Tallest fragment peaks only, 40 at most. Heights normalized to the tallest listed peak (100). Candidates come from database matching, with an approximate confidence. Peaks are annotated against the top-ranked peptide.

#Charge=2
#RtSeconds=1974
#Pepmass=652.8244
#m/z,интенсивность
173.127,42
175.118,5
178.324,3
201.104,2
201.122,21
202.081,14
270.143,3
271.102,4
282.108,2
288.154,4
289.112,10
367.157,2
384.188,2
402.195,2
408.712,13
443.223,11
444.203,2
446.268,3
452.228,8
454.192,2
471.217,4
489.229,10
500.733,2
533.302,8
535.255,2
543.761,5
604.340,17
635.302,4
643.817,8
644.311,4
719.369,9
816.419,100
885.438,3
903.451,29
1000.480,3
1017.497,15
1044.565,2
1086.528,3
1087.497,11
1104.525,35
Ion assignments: a2 (173.127) | y1 (175.118) | b2 (201.122) | internal SN (202.081) | b3-H2O (270.143) | internal SNS-H2O (271.102) | b3 (288.154) | internal SNS (289.112) | b4-H2O (384.188) | b4 (402.195) | y8++ (408.712) | y9-H2O++ (443.223) | y4 (446.268) | y9++ (452.228) | b5-H2O (471.217) | b5 (489.229) | y10-NH3++ (500.733) | y5 (533.302) | y11-H2O++ (543.761) | y6 (604.340) | prec-H2O++ (643.817) | prec-NH3++ (644.311) | y7 (719.369) | y8 (816.419) | y9-H2O (885.438) | y9 (903.451) | y10-NH3 (1000.480) | y10 (1017.497) | y11-H2O (1086.528) | y11-NH3 (1087.497) | y11 (1104.525)
Leading candidate: SLSNSPDASSALR, probability 99%
Modified residues: none; Formula: C52H89N17O22; Theoretical neutral mass: 1303.6368 Da; Mass error: -2.0 ppm; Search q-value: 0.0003; Observed mass: 1303.634 Da; Order not shown by the fragments: S1-L2, S10-L12

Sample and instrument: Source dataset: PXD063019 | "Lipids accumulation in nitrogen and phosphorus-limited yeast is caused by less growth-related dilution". Species in the dataset: Yarrowia lipolytica and Rhodotorula toruloides. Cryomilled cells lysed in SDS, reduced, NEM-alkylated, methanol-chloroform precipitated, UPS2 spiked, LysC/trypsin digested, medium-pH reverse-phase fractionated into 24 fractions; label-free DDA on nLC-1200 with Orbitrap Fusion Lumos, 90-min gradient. Sample details: strain: IFO0880; material: cells; method: label-free data-dependent acquisition, Orbitrap Fusion Lumos. The proteins underwent trypsin digestion. Fragmented by HCD.